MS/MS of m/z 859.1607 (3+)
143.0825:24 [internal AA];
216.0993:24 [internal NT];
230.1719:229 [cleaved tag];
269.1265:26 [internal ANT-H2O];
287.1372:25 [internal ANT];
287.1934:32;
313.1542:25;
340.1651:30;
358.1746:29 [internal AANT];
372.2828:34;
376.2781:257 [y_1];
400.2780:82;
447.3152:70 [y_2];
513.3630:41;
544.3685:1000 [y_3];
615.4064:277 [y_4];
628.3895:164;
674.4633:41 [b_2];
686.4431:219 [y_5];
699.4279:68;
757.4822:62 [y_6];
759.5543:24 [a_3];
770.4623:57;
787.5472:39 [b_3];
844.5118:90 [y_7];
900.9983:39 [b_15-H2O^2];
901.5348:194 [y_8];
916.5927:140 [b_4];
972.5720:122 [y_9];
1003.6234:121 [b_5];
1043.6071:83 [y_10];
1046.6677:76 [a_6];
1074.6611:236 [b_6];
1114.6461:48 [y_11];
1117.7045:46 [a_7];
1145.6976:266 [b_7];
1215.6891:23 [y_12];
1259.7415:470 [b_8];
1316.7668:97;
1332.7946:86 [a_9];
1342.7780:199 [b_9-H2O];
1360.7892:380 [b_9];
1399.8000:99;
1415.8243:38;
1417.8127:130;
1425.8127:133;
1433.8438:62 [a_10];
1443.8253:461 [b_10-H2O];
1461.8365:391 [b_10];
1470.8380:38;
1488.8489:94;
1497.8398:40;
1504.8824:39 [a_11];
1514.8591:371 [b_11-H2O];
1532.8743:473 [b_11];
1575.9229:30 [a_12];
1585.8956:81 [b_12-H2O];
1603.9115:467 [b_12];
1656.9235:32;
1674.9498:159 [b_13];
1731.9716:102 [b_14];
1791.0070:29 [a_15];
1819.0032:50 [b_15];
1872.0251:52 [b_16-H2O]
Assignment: [TMT6plex]-SK[TMT6plex]IESAANTTAAAGSAAAPAK[TMT6plex] (high)
Chemical formula: C102[13C]12H194N27[15N]3O36; Monoisotopic mass: 2574.4586 Da; Error: +0.7 ppm; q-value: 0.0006; Organism: Cupriavidus necator; Order not shown by the fragments: S1-K2

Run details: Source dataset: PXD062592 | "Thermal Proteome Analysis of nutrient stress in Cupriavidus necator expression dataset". The sample was obtained from Cupriavidus necator H16. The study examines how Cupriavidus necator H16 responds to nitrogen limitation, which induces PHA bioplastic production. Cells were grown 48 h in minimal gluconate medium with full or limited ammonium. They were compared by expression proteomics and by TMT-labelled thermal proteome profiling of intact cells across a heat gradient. Recorded for this sample: strain: H16; material: cells. For digestion, trypsin was used. MS/MS acquired on Q Exactive. Processing: isotope clusters collapsed and converted to charge 1; other peaks left as measured.